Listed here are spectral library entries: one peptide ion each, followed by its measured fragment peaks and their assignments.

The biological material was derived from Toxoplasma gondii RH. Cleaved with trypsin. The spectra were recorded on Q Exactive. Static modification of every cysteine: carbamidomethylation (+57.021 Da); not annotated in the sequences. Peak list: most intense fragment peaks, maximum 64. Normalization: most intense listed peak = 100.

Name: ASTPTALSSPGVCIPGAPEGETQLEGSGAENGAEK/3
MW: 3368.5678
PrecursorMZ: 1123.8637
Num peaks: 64
147.112 8 y1
155.081 13 internal PG
199.107 5 internal TP
226.118 16 internal PGA
227.102 7 internal PE
230.113 5 internal TQ
242.113 5 b3-H2O
246.126 4
254.149 4 internal PGV
258.144 5 y2-H2O
270.143 6 internal PTA
276.154 7 y2
323.170 5 internal PGAP
383.228 9 internal PTAL
404.213 11 y4
413.165 10 internal PEGE
414.178 8 internal PGVC
422.201 5
440.212 5 b5-H2O
452.206 5
493.239 7
511.249 8 b6-H2O
518.255 15 y5
527.263 14 internal PGVCI
529.260 6 b6
553.296 6
606.324 11
614.285 5
624.338 10 b7-H2O
638.275 8
642.269 4 internal PEGETQ
642.346 5 b7
647.297 10 y6
693.353 6
701.324 6
711.364 6 b8-H2O
718.334 6 y7
752.374 7
755.359 5
762.375 4
775.355 21 y8
780.385 11
798.396 12 b9-H2O
816.408 7 b9
862.386 11 y9
867.377 7
884.394 7
892.897 8 y18-H2O^2+
901.903 60 y18^2+
919.408 45 y10
980.469 6
1005.453 9 y21-H2O^2+
1014.459 100 y21^2+
1048.450 25 y11
1069.549 6 b12
1071.001 6 y22^2+
1109.509 7
1161.535 16 y12
1229.580 5 b13
1277.595 10 y26^2+
1324.652 4 b14-H2O
1342.663 9 b14
1390.639 6 y14
1802.798 6 y18
Confidence in the match: 0.99

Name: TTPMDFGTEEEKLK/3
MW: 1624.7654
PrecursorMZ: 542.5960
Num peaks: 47
101.071 12
102.055 13 E immonium
110.071 23
112.076 15
120.081 12 F immonium
129.102 40 y1-H2O
130.086 100 y1-NH3
136.075 6
147.112 20 y1
153.102 27
157.097 34
159.076 13 internal GT
175.108 71 a2
178.053 5
187.144 84
201.105 39 internal PM-CO
203.103 41 b2
215.138 21
229.101 14 internal PM
260.197 12 y2
335.193 7
344.128 32 internal PMD
388.291 12 y3
425.718 5
467.247 6 y8^2+
469.227 12
475.228 22 y12^3+
475.565 27 y12^3+ iso1
491.199 5
517.330 6 y4
521.918 7
522.251 12
540.780 7 y9^2+
598.289 6 y10^2+
598.800 12
646.375 18 y5
663.813 7 y11^2+
712.340 51 y12^2+
740.380 7
775.415 15 y6
850.417 6
851.408 13
868.436 32
933.488 16 y8
934.476 6
1080.554 13 y9
1195.582 23 y10
Confidence in the match: 0.99